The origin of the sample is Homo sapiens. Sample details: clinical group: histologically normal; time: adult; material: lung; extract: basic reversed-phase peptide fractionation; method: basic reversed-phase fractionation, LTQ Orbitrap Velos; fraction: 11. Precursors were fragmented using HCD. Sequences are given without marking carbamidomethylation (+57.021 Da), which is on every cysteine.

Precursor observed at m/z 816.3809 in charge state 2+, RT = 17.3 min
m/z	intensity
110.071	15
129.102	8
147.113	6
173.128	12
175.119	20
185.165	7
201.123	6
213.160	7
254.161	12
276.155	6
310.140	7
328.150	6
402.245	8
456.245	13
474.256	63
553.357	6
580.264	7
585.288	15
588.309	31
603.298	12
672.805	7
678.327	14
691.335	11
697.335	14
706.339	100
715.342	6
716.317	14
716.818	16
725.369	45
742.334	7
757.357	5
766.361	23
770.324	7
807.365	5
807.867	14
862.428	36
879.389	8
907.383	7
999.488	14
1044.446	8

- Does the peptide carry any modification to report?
  No modification to report.

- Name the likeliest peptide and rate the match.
  SLSGQCHHHGENLR - 99%

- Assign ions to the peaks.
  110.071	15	H immonium
129.102	8	unassigned
147.113	6	unassigned
173.128	12	a2
175.119	20	y1
185.165	7	unassigned
201.123	6	b2
213.160	7	unassigned
254.161	12	unassigned
276.155	6	unassigned
310.140	7	unassigned
328.150	6	unassigned
402.245	8	y3
456.245	13	unassigned
474.256	63	unassigned
553.357	6	unassigned
580.264	7	y9^2
585.288	15	unassigned
588.309	31	y5
603.298	12	unassigned
672.805	7	y11^2
678.327	14	unassigned
691.335	11	unassigned
697.335	14	unassigned
706.339	100	unassigned
715.342	6	unassigned
716.317	14	y12^2
716.818	16	y12^2 isotope
725.369	45	y6
742.334	7	a7
757.357	5	unassigned
766.361	23	unassigned
770.324	7	b7
807.365	5	prec-18^2
807.867	14	prec-17^2
862.428	36	y7
879.389	8	a8
907.383	7	b8
999.488	14	y8
1044.446	8	b9

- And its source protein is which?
  SUN domain-containing protein 1 (SUN1, O94901), residues 371 to 384.

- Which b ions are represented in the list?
  b2, b7, b8 and b9.